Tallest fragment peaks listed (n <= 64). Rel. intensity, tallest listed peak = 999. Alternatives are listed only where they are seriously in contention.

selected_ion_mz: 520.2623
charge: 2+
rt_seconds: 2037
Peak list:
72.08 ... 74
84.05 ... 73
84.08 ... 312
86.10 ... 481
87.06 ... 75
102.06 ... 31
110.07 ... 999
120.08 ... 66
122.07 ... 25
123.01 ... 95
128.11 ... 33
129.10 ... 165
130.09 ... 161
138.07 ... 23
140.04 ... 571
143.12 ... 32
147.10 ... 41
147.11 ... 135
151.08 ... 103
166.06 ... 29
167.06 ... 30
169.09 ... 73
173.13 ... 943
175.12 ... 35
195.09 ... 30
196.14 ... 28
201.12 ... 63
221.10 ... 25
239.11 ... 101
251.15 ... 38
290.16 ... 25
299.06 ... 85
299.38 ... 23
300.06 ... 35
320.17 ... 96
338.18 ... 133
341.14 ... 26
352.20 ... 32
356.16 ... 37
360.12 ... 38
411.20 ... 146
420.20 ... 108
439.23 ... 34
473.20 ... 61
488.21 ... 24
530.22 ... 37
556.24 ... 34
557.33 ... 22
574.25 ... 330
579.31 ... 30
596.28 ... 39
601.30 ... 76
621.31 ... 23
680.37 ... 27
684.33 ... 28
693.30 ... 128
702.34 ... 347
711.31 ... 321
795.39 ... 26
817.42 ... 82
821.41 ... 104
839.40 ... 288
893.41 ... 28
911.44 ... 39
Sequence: HLSTHMWK
Certainty: high
PTMs: none
Chemical formula: C47H70N14O11S
Theoretical neutral mass: 1038.5069 Da
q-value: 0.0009
Protein: Ataxin-7-like protein 2 (ATXN7L2, Q5T6C5)
Residues: 446-453
Taxon: Homo sapiens
Residues whose order the peaks leave open: H1-L2, H5-W7
Peak annotations: 110.07 imm. H, 86.10 imm. L/I, 702.34 y5, 84.08 imm. K-NH3, 129.10 y1-H2O, 130.09 y1-NH3, 147.11 y1, 338.18 b3, 320.17 b3-H2O, 251.15 b2, 439.23 b4, 684.33 y5-H2O, 893.41 b7

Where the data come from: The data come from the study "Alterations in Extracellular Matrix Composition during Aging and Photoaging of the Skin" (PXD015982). The sample was obtained from Homo sapiens. Experimental condition: material: skin, hip; extract: cellular fraction (NaCl/CHAPS). Digest: trypsin. Instrument used: LTQ Orbitrap Velos.